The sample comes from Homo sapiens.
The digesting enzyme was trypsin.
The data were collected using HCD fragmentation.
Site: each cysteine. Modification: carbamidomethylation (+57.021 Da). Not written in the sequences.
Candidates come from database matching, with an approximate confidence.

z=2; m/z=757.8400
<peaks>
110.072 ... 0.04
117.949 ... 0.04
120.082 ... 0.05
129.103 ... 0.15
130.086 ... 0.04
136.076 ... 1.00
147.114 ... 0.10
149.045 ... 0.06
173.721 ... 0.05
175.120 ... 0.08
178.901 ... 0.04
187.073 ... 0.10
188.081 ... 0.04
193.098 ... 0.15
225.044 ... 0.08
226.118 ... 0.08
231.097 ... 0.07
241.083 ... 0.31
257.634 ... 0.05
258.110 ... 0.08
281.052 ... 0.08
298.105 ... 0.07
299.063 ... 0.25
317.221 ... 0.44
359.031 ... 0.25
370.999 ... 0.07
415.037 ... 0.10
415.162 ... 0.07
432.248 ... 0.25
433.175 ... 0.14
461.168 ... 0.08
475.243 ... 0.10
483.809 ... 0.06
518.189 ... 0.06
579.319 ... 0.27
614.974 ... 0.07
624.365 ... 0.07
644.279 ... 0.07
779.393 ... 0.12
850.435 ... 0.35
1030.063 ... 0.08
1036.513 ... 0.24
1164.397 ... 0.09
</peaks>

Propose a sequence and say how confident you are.
EEGYGEAAQ[+0.9840]FDGLK, probability 99%

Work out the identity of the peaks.
120.082 imm(F), 129.103 y1-18, 130.086 y1-17, 136.076 imm(Y), 147.114 y1, 187.073 int(EG), 231.097 a2, 241.083 b2-18, 258.110 int(GEA), 298.105 b3-18, 317.221 y3, 432.248 y4, 461.168 b4-18, 518.189 b5-18, 579.319 y5, 779.393 y7, 850.435 y8, 1036.513 y10

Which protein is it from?
Protein-arginine deiminase type-1 (PADI1, Q9ULC6), residues 507 to 520.

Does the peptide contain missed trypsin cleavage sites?
No missed cleavages.